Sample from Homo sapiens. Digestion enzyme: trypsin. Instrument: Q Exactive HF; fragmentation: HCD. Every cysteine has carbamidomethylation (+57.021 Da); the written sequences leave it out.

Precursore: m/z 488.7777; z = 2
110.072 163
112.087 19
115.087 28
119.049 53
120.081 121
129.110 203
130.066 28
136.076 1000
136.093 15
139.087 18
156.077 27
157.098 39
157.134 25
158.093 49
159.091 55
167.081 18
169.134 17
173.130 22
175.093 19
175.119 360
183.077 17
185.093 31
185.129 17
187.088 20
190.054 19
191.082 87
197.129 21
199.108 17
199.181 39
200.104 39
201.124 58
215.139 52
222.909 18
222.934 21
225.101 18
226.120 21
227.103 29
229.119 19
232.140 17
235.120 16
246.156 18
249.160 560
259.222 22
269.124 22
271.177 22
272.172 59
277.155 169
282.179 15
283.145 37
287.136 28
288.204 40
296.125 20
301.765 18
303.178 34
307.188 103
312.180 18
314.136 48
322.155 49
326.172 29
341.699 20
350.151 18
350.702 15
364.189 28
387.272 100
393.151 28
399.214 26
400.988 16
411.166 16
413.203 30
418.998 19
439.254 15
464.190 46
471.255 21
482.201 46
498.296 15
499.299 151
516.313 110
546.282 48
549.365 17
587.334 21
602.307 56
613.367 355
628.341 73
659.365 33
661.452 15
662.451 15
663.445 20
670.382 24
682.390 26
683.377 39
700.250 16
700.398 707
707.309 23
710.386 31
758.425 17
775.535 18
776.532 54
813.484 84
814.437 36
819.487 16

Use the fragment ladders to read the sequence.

Precursor m/z 488.7777 at 2+ works out to 975.541 Da neutral mass.

y series, read from the C-terminus, beginning at water plus a proton (19.018):
y1 175.119: +156.101 = R
y2 288.204: +113.085 = L/I
y3 387.272: +99.068 = V
y4 516.313: +129.041 = E
y5 613.367: +97.054 = P
y6 700.398: +87.031 = S
y7 813.484: +113.086 = L/I
Interval from the last y ion to the full peptide (MH+): 163.06 = Y

b series, read from the N-terminus, starting from a proton (1.007):
b2 277.155: +276.148 = maybe L/I + Y; order not shown
b3 364.189: +87.034 = S

The spectrum matches YLSPEVLR, whose calculated mass is 975.539 Da. The steps do not tell L from I, so the letters chosen there are not shown by the ladders.

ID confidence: almost certain, 99%
Peak identities: Imm-Y at 136.076, y6 at 700.398, a2 at 249.160, y1 at 175.119, y5 at 613.367, b2 at 277.155, y4 at 516.313, y5 2+ at 307.188, y3 at 387.272, y7 at 813.484, int(LS) at 201.124, y1-NH3 at 158.093, int(SPE) at 314.136, y2 at 288.204, y6-NH3 at 683.377, int(SP-CO) at 157.098, int(SP) at 185.093, int(SPEV) at 413.203, int(PEV) at 326.172, int(PE) at 227.103, b3 at 364.189, y6-H2O at 682.390, int(LS-CO) at 173.130, y2-NH3 at 271.177, int(SPE-H2O) at 296.125, y6-H2O 2+ at 341.699, int(EV) at 229.119, Imm-R-NH3 at 112.087, int(SP-H2O) at 167.081, int(PE-CO) at 199.108, y6 2+ at 350.702, int(PEVL) at 439.254